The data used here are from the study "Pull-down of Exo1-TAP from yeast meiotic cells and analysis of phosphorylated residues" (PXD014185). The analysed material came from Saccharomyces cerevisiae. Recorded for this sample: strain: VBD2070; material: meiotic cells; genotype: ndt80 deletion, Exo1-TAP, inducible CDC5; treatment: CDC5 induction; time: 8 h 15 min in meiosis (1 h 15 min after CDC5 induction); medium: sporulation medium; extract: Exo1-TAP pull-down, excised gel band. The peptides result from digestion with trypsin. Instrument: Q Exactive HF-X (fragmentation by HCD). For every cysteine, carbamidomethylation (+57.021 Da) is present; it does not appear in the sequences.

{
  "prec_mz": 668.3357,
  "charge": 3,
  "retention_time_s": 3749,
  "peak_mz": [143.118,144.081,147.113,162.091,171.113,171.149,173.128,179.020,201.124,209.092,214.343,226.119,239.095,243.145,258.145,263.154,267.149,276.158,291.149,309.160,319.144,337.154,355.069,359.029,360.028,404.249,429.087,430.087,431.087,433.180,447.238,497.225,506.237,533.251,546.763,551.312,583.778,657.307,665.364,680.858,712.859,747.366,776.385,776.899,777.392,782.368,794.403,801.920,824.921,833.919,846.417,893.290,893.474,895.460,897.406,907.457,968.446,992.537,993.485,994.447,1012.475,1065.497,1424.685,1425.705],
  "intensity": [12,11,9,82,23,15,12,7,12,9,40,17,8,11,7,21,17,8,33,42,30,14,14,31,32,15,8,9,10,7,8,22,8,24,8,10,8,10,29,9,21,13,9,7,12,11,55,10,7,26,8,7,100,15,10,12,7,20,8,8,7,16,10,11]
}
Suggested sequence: [Acetyl]-FFNKPSM[Oxidation]TVVENFKEK
How sure: 0.80
Not ruled out: nothing close
Fragment ions: y1+ (147.113); a1+ (162.091); int. TV-CO (173.128); int. TV (201.124); int. NK (243.145); y2-H2O+ (258.145); y2+ (276.158); a2+ (309.160); b2-H2O+ (319.144); b2+ (337.154); y3+ (404.249); b3-H2O+ (433.180); y7++ (447.238); b8-H2O++ (497.225); b8++ (506.237); b9-H2O++ (546.763); y4+ (551.312); y5+ (665.364); y12-CH4SO++ (680.858); y12++ (712.859); y6-H2O+ (776.385); y13++ (776.899); y6-NH3+ (777.392); y6+ (794.403); y14-CH4SO++ (801.920); y14-H2O++ (824.921); y14++ (833.919); b7-CH4SO+ (846.417); y7+ (893.474); y15++ (907.457); y8+ (992.537); b8-NH3+ (994.447); y12+ (1424.685)